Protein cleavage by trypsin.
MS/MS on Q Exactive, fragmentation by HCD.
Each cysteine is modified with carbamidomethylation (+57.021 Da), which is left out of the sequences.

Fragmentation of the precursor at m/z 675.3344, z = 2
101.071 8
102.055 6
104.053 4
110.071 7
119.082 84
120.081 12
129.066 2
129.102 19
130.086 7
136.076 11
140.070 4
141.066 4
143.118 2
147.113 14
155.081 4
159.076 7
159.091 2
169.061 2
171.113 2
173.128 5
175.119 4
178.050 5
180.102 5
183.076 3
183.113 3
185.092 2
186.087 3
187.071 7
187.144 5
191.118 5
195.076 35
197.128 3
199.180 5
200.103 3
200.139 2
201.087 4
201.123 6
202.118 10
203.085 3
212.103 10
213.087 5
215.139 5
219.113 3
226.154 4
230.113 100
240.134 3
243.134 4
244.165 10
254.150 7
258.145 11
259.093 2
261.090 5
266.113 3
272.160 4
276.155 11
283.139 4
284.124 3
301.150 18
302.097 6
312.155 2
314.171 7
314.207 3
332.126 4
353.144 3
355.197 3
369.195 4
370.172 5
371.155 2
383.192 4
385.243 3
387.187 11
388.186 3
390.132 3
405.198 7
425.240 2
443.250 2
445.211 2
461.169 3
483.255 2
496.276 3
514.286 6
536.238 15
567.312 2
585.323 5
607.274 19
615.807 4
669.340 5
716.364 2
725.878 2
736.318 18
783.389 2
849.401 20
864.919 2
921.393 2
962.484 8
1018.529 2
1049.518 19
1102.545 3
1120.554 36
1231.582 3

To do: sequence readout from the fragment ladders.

Given a precursor m/z of 675.3344 and a charge of 2+, the neutral mass equals 1348.654 Da.

y ions: C-terminus first, starting mass water plus a proton (19.018):
y1 147.113: +128.095 = K
y2 276.155: +129.042 = E
y3 405.198: +129.043 = E
y4 536.238: +131.040 = M
y5 607.274: +71.036 = A
y6 736.318: +129.044 = E
y7 849.401: +113.083 = L/I
y8 962.484: +113.083 = L/I
y9 1049.518: +87.034 = S
y10 1120.554: +71.036 = A
Step from the final y ion to the whole peptide (MH+): 229.11 = a gap, perhaps Q + T

b series, N-terminal residue first, counted from a proton (1.007):
b2 230.113: +229.106 = a gap, perhaps Q + T
b3 301.150: +71.037 = A
b4 388.186: +87.036 = S

That gives <gap 229.106>ASLLEAMEEK; these steps do not settle the rest. L is written for L/I.

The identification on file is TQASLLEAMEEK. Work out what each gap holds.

- TQ: calculated 229.106, observed 229.106
Total: 1348.654 Da calculated, 1348.654 Da from the precursor.

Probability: 99%
Peak identities:
147.11,y1
276.16,y2
405.20,y3
536.24,y4
607.27,y5
736.32,y6
849.40,y7
962.48,y8
1049.52,y9
1120.55,y10
230.11,b2
301.15,b3
388.19,b4
129.10,y1-18
130.09,y1-17
258.15,y2-18
387.19,y3-18
1102.55,y10-18
1231.58,y11-17
615.81,y11-18^2
212.10,b2-18
213.09,b2-17
283.14,b3-18
284.12,b3-17
370.17,b4-18
371.16,b4-17
483.26,b5-18
202.12,a2
141.07,int. AS-18
159.08,int. AS
173.13,int. SL-28
183.08,int. EA-18
183.11,int. SL-18
200.10,int. QA
201.09,int. EA
201.12,int. SL
203.09,int. AM
215.14,int. LE-28
243.13,int. LE
254.15,int. ASL-18
259.09,int. EE
261.09,int. ME
272.16,int. ASL
314.17,int. LEA
314.21,int. SLL
332.13,int. EAM
385.24,int. ASLL
390.13,int. MEE
443.25,int. SLLE
445.21,int. LEAM
461.17,int. EAME
101.07,imm Q
102.06,imm E
104.05,imm M